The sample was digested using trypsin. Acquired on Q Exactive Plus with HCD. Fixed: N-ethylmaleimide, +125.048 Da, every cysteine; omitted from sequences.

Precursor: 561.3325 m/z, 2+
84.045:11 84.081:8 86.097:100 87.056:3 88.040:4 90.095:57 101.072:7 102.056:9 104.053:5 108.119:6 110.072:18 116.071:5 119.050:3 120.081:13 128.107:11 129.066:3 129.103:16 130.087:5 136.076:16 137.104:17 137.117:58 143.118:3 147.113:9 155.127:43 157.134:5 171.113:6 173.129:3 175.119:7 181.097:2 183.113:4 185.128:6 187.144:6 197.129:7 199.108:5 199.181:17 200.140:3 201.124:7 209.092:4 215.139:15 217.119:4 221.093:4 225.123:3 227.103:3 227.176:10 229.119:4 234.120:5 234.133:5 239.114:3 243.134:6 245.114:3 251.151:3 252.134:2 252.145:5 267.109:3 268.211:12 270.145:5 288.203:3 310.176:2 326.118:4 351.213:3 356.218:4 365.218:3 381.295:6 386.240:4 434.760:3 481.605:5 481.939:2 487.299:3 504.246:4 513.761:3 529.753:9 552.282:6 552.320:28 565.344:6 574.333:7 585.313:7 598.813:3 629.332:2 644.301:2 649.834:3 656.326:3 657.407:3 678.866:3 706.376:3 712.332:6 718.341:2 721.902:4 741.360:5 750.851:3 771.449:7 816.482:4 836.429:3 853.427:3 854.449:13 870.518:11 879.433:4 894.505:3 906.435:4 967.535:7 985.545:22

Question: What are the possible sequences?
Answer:
- K[Label:13C(6)15N(2)]DVNFELIK[Label:13C(6)15N(2)] | 0.99

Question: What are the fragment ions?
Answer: 84.045 (imm. E-18), 86.097 (imm. L/I), 87.056 (imm. N), 88.040 (imm. D), 102.056 (imm. E), 120.081 (imm. F), 137.117 (y1-18), 155.127 (y1), 234.133 (b2-18), 252.145 (b2), 268.211 (y2), 351.213 (b3), 356.218 (internal-ELI), 381.295 (y3), 504.246 (internal-NFEL), 552.320 (parent-18^2+), 657.407 (y5), 741.360 (b6), 771.449 (y6), 854.449 (b7), 870.518 (y7), 967.535 (b8), 985.545 (y8)